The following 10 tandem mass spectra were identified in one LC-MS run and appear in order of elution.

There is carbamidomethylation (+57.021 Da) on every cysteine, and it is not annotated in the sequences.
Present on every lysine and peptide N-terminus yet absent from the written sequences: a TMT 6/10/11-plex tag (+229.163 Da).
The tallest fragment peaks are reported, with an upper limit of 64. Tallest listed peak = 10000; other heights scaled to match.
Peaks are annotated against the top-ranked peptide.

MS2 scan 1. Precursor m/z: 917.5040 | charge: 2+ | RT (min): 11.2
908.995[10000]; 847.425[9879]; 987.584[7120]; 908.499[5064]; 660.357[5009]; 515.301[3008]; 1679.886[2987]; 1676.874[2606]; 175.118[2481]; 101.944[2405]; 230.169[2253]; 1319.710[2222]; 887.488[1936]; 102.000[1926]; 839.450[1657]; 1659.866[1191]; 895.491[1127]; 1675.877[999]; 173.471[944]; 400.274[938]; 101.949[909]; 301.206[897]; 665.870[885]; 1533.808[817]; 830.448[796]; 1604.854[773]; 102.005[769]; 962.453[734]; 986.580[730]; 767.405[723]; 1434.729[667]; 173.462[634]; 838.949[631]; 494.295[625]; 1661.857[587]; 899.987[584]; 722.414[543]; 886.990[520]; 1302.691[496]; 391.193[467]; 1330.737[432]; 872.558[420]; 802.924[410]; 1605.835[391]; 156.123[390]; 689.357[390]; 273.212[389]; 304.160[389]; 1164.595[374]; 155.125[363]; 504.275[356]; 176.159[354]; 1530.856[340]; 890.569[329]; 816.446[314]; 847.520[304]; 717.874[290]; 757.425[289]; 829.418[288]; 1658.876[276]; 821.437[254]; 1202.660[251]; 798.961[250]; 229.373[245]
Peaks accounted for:
175.118 y1 +R
304.160 y2 +E
391.193 y3 +S
504.275 y4 +L
689.357 y6 +GQ
847.425 y8 +GT
962.453 y9 +D
1319.710 y10 +K
660.357 y10^2+
1434.729 y11 +D
717.874 y11^2+
1533.808 y12 +V
767.405 y12^2+
301.206 b1 +A
400.274 b2 +V
515.301 b3 +D
872.558 b4 +K
987.584 b5 +D
1330.737 b9
665.870 b9^2+
722.414 b10^2+ +L
1530.856 b11 +S
830.448 b12^2+ +E
829.418 y8-H2O
1302.691 y10-NH3
821.437 b12-H2O^2+
273.212 a1
908.499 prec-H2O^2+
908.995 prec-NH3^2+
230.169 cleaved tag
Ranking:
- AVDKDGTGQLSER, probability 99%
Elemental formula: C71[13C]8H134N20[15N]2O27; Matched intensity: 67%; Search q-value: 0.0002; Organism: Chaetomium thermophilum; Observed mass: 1832.993 Da

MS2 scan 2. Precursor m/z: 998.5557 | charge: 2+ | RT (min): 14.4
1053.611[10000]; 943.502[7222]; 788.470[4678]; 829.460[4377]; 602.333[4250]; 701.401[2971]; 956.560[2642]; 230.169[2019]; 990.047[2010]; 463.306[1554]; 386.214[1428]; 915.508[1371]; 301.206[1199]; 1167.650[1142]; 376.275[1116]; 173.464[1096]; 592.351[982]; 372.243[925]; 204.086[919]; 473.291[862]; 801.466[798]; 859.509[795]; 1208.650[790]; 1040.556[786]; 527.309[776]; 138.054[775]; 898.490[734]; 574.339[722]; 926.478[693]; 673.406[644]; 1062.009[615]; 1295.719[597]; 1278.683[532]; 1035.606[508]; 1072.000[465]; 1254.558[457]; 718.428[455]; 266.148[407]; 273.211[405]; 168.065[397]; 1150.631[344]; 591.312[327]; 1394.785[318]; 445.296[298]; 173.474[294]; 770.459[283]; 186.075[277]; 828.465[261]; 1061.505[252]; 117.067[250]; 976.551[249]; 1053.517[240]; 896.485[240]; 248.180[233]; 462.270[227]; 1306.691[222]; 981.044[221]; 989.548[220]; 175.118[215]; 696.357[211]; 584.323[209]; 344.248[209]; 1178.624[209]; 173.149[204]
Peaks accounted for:
376.275 y1 +K
463.306 y2 +S
592.351 y3 +E
788.470 y5 +PV
859.509 y6 +A
956.560 y7 +P
1053.611 y8 +P
527.309 y8^2+
1167.650 y9 +N
1295.719 y10 +Q
1394.785 y11 +V
301.206 b1 +A
372.243 b2 +A
473.291 b3 +T
602.333 b4 +E
701.401 b5 +V
829.460 b6 +Q
943.502 b7 +N
1040.556 b8 +P
1208.650 b10 +PA
574.339 y3-H2O
673.406 y4-H2O
770.459 y5-H2O
1035.606 y8-H2O
1150.631 y9-NH3
1278.683 y10-NH3
926.478 b7-NH3
273.211 a1
344.248 a2
445.296 a3
801.466 a6
915.508 a7
989.548 prec-H2O^2+
990.047 prec-NH3^2+
266.148 int. PPA
462.270 int. PPAPV
591.312 int. PPAPVE
230.169 cleaved tag
Ranking:
- AATEVQNPPAPVESK, probability 99%
Elemental formula: C82[13C]8H148N20[15N]2O28; Matched intensity: 84%; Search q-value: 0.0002; Organism: Chaetomium thermophilum; Observed mass: 1995.097 Da

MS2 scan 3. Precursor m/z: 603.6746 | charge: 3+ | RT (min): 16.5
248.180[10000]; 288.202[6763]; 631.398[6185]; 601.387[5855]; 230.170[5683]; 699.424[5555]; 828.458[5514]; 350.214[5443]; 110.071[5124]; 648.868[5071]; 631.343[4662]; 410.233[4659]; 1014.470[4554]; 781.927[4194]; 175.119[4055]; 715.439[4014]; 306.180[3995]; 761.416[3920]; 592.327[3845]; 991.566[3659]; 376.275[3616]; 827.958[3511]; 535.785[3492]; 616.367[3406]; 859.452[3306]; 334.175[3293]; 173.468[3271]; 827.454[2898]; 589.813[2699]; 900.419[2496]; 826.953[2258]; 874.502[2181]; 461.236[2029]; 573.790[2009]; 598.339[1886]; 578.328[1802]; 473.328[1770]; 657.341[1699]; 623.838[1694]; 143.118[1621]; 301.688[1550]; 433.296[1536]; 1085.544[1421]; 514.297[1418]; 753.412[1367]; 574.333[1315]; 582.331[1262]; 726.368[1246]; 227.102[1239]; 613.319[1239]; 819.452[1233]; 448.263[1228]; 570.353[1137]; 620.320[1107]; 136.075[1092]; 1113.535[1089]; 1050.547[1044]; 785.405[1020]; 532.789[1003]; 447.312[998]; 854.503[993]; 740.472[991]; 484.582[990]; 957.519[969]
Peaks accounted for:
376.275 y1 +K
433.296 y2 +G
631.398 y4 +PT
957.519 y8
616.367 b4
715.439 b5 +V
589.813 b10^2+
623.838 y11-H2O^2+
110.071 imm H
230.170 cleaved tag
Ranking:
- AMIAVHGPGDPTGK, probability 90%
Elemental formula: C74[13C]8H135N19[15N]2O22S; Matched intensity: 19%; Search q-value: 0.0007; Organism: Chaetomium thermophilum; Observed mass: 1808.002 Da

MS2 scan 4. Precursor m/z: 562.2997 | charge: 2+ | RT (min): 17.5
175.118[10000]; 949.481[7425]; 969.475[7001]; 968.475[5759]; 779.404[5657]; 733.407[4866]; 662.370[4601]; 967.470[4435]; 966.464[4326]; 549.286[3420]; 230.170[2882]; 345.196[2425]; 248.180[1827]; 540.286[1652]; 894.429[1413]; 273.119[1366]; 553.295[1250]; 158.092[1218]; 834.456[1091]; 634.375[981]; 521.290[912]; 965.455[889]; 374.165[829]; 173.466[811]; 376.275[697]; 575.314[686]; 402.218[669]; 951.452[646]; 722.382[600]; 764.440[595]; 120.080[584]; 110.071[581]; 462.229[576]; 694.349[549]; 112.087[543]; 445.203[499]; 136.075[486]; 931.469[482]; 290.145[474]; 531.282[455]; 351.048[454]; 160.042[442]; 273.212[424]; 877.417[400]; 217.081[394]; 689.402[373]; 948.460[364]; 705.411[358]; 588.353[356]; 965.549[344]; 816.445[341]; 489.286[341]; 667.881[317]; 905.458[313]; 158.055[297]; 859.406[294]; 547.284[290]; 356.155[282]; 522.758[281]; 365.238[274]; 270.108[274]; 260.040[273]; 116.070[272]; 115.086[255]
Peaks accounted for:
175.118 y1 +R
290.145 y2 +D
462.229 y4 +AT
575.314 y5 +L
722.382 y6 +F
779.404 y7 +G
345.196 b1 +D
402.218 b2 +G
549.286 b3 +F
662.370 b4 +L
733.407 b5 +A
834.456 b6 +T
949.481 b7 +D
158.092 y1-NH3
273.119 y2-NH3
374.165 y3-NH3
445.203 y4-NH3
816.445 b6-H2O
931.469 b7-H2O
521.290 a3
634.375 a4
705.411 a5
553.295 prec-H2O^2+
217.081 int. TD
112.087 imm R-NH3
120.080 imm F
230.170 cleaved tag
Ranking:
- DGFLATDR, probability 99%
Elemental formula: C46[13C]4H79N12[15N]O16; Matched intensity: 59%; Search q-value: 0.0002; Organism: Chaetomium thermophilum; Observed mass: 1122.585 Da

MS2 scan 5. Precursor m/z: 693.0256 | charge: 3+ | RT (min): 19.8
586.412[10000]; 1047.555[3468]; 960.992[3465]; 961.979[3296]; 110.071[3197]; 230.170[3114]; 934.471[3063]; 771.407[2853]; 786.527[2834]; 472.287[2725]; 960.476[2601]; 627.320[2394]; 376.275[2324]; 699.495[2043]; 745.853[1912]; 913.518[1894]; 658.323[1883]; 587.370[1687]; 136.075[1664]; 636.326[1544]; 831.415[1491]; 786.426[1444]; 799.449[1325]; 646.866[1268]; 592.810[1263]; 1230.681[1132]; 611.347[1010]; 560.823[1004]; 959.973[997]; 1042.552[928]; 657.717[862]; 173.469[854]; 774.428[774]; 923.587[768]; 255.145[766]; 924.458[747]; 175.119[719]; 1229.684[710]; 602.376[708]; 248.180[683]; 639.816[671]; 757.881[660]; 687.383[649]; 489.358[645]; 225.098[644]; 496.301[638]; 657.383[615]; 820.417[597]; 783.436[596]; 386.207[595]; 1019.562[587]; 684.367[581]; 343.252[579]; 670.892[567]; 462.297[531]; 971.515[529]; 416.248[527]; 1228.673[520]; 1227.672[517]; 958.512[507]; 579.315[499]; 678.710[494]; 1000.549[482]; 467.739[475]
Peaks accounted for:
376.275 y1 +K
587.370 y4 +GGP
799.449 y6 +PD
757.881 y13^2+
831.415 y14^2+ +F
416.248 b1 +W
820.417 b5
639.816 b9^2+
745.853 b11^2+ +PD
230.170 cleaved tag
Ranking:
- WFAGECAARPDGGPK, probability 90%
Elemental formula: C87[13C]8H143N23[15N]2O25S; Matched intensity: 16%; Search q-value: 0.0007; Organism: Chaetomium thermophilum; Observed mass: 2076.055 Da

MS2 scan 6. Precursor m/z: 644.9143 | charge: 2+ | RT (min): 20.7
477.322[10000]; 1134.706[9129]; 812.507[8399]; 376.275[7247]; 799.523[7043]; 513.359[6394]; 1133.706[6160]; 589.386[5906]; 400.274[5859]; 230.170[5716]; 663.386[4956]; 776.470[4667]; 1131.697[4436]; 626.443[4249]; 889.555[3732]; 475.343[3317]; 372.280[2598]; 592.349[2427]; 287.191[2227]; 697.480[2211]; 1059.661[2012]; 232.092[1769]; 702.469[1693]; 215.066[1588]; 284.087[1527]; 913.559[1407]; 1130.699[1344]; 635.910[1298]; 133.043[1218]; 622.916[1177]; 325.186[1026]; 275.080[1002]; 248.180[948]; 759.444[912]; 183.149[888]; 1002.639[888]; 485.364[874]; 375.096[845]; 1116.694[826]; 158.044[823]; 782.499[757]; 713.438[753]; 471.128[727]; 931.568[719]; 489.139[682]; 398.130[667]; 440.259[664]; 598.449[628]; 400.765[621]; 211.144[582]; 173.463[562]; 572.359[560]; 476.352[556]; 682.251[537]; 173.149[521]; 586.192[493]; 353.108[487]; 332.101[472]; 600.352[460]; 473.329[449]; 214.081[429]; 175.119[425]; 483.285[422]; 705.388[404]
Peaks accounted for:
376.275 y1 +K
477.322 y2 +T
592.349 y3 +D
663.386 y4 +A
776.470 y5 +I
889.555 y6 +I
1002.639 y7 +I
287.191 b1 +G
400.274 b2 +I
513.359 b3 +I
626.443 b4 +I
697.480 b5 +A
812.507 b6 +D
913.559 b7 +T
759.444 y5-NH3
372.280 a2
485.364 a3
598.449 a4
635.910 prec-H2O^2+
230.170 cleaved tag
Ranking:
- GIIIADTK, probability 99%
Elemental formula: C53[13C]8H107N11[15N]2O16; Matched intensity: 53%; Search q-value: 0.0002; Organism: Chaetomium thermophilum; Observed mass: 1287.814 Da

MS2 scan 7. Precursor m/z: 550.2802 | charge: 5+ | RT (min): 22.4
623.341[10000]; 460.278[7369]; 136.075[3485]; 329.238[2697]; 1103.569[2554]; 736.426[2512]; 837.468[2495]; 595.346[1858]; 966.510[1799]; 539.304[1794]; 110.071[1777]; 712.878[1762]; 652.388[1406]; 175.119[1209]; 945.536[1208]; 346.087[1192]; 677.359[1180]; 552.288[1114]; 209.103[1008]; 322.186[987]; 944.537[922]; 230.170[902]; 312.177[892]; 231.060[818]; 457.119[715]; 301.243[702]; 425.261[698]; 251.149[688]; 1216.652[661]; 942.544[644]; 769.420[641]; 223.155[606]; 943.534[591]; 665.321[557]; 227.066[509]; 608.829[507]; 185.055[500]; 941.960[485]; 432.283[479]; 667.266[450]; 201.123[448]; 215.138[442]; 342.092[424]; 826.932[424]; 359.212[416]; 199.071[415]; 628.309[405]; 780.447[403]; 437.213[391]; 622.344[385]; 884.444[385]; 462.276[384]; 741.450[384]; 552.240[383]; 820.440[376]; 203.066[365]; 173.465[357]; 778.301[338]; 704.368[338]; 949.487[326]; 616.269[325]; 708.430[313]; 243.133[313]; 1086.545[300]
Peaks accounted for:
175.119 y1 +R
312.177 y2 +H
425.261 y3 +I
539.304 y4 +N
652.388 y5 +L
780.447 y6 +Q
837.468 y7 +G
966.510 y8 +E
1103.569 y9 +H
552.288 y9^2+
1216.652 y10 +I
608.829 y10^2+
677.359 y11^2+ +H
712.878 y12^2+ +A
769.420 y13^2+ +I
826.932 y14^2+ +D
884.444 y15^2+ +D
941.960 y16^2+ +D
628.309 y16^3+
329.238 b1 +V
460.278 b2 +M
623.341 b3 +Y
736.426 b4 +L
820.440 y7-NH3
949.487 y8-NH3
1086.545 y9-NH3
704.368 y12-NH3^2+
301.243 a1
432.283 a2
595.346 a3
708.430 a4
203.066 int. DD-CO
209.103 int. AH
215.138 int. LE-CO
223.155 int. HI-CO
231.060 int. DD
243.133 int. LE
251.149 int. HI
322.186 int. IAH
346.087 int. DDD
437.213 int. DIAH
110.071 imm H
136.075 imm Y
230.170 cleaved tag
Ranking:
- VMYLEDDDIAHIHEGQLNIHR, probability 99%
Elemental formula: C117[13C]4H188N33[15N]O37S; Matched intensity: 85%; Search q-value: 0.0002; Organism: Chaetomium thermophilum; Observed mass: 2746.365 Da

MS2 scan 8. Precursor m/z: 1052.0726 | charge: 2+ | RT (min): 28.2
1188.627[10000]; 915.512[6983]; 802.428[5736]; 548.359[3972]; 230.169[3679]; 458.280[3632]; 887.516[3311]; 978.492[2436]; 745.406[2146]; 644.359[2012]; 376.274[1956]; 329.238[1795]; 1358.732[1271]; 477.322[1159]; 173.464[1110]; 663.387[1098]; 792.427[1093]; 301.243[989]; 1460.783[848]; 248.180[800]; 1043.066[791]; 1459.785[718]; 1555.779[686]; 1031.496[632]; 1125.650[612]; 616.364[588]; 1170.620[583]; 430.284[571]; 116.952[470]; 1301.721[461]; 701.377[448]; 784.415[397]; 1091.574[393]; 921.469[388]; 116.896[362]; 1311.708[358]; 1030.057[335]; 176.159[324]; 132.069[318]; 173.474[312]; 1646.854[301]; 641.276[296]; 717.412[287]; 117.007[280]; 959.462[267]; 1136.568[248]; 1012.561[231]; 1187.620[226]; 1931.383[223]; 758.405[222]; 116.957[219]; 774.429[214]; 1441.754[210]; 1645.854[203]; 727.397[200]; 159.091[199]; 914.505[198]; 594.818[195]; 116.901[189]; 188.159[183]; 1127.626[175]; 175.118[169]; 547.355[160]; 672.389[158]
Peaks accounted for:
376.274 y1 +K
477.322 y2 +T
548.359 y3 +A
663.387 y4 +D
792.427 y5 +E
921.469 y6 +E
978.492 y7 +G
1091.574 y8 +I
1188.627 y9 +P
594.818 y9^2+
1301.721 y10 +I
1358.732 y11 +G
1459.785 y12 +T
1645.854 y13 +W
329.238 b1 +V
458.280 b2 +E
644.359 b3 +W
745.406 b4 +T
802.428 b5 +G
915.512 b6 +I
1012.561 b7 +P
1125.650 b8 +I
1311.708 b10 +GE
1555.779 b12 +ED
1170.620 y9-H2O
727.397 b4-H2O
784.415 b5-H2O
301.243 a1
430.284 a2
616.364 a3
717.412 a4
774.429 a5
887.516 a6
1043.066 prec-H2O^2+
641.276 int. PIGEED
159.091 imm W
230.169 cleaved tag
1460.783 y12 isotope
1646.854 y13 isotope
Ranking:
- VEWTGIPIGEEDATK, probability 99%
Elemental formula: C89[13C]8H153N19[15N]2O30; Matched intensity: 88%; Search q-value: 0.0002; Organism: Chaetomium thermophilum; Observed mass: 2102.131 Da

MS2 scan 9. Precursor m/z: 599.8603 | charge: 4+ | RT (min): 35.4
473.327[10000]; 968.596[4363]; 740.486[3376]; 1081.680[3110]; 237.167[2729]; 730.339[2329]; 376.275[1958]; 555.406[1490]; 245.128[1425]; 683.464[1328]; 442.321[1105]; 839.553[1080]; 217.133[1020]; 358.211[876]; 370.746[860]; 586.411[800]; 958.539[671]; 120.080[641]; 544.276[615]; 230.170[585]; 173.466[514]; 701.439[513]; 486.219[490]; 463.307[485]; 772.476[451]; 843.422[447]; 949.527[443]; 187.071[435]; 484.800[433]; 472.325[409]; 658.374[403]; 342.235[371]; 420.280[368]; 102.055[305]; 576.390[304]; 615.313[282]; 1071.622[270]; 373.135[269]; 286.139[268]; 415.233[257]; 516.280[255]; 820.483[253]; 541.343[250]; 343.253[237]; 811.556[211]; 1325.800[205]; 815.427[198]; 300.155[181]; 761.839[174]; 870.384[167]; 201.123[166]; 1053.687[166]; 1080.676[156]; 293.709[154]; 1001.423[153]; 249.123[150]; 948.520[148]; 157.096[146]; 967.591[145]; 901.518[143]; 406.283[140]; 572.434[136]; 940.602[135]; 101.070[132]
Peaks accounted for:
376.275 y1 +K
473.327 y2 +P
237.167 y2^2+
586.411 y3 +I
293.709 y3^2+
701.439 y4 +D
772.476 y5 +A
901.518 y6 +E
958.539 y7 +G
1071.622 y8 +L
658.374 y10^2+ +PF
343.253 b1 +L
442.321 b2 +V
555.406 b3 +I
683.464 b4 +Q
740.486 b5 +G
839.553 b6 +V
968.596 b7 +E
1081.680 b8 +I
1325.800 b10 +PF
811.556 a6
940.602 a7
1053.687 a8
157.096 int. GV
187.071 int. GE
217.133 int. PF-CO
245.128 int. PF
286.139 int. GVE
300.155 int. LGE
358.211 int. IPF
373.135 int. GEAD
415.233 int. PFLG
544.276 int. PFLGE
615.313 int. PFLGEA
101.070 imm Q
102.055 imm E
120.080 imm F
230.170 cleaved tag
Ranking:
- LVIQGVEIPFLGEADIPK, probability 99%
Elemental formula: C107[13C]8H188N22[15N]2O30; Matched intensity: 81%; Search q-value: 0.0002; Organism: Chaetomium thermophilum; Observed mass: 2395.412 Da

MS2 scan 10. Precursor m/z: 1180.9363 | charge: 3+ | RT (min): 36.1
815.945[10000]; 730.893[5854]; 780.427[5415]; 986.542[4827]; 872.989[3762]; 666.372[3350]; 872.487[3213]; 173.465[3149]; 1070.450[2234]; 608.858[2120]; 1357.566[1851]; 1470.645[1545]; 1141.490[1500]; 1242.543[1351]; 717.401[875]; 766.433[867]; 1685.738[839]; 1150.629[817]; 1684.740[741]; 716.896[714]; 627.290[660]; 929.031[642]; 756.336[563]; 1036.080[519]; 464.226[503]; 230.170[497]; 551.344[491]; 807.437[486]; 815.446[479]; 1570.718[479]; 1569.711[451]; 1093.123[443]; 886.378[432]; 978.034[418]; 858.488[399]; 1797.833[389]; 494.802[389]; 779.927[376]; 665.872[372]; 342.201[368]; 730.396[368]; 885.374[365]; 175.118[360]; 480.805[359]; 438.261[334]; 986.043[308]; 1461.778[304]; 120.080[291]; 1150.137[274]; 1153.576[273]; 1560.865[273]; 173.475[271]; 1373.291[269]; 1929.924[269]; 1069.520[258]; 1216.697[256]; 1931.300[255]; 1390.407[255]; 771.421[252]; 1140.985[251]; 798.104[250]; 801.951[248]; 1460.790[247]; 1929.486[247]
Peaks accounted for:
175.118 y1 +R
464.226 y4 +SAM
627.290 y5 +Y
756.336 y6 +E
885.374 y7 +E
1070.450 y9 +GQ
1141.490 y10 +A
1242.543 y11 +T
1357.566 y12 +D
1470.645 y13 +L
1569.711 y14 +V
1684.740 y15 +D
1797.833 y16 +L
438.261 b3^2+ +KQC
494.802 b4^2+ +I
551.344 b5^2+ +I
1216.697 b6 +D
608.858 b6^2+
666.372 b7^2+ +D
1460.790 b8 +E
730.893 b8^2+
780.427 b9^2+ +V
815.945 b10^2+ +A
872.487 b11^2+ +L
929.031 b12^2+ +L
986.542 b13^2+ +D
1036.080 b14^2+ +V
1150.137 b16^2+ +LD
858.488 b3-NH3
771.421 b9-H2O^2+
807.437 b10-NH3^2+
978.034 b13-NH3^2+
342.201 int. IID
230.170 cleaved tag
872.989 b11^2+ isotope
1570.718 y14 isotope
1685.738 y15 isotope
Ranking:
- KQCIIDDEVALLDVLDTAGQEEYSAMR, probability 99%
Elemental formula: C146[13C]8H252N36[15N]2O52S2; Matched intensity: 81%; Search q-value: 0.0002; Organism: Chaetomium thermophilum; Observed mass: 3539.787 Da

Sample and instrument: Origin (species): Thermochaetoides thermophila. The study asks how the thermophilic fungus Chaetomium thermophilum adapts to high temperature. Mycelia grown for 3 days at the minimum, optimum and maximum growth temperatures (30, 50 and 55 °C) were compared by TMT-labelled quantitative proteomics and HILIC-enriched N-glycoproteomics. Sample conditions: strain: CGMCC 3.17990; material: mycelium; medium: CCM medium; time: 3 days growth; temperature: 30, 50 and 55 °C mixed in one TMT set; fraction: 10. Proteins were digested with trypsin. The instrument in this experiment was Q Exactive Plus; ions were fragmented by HCD.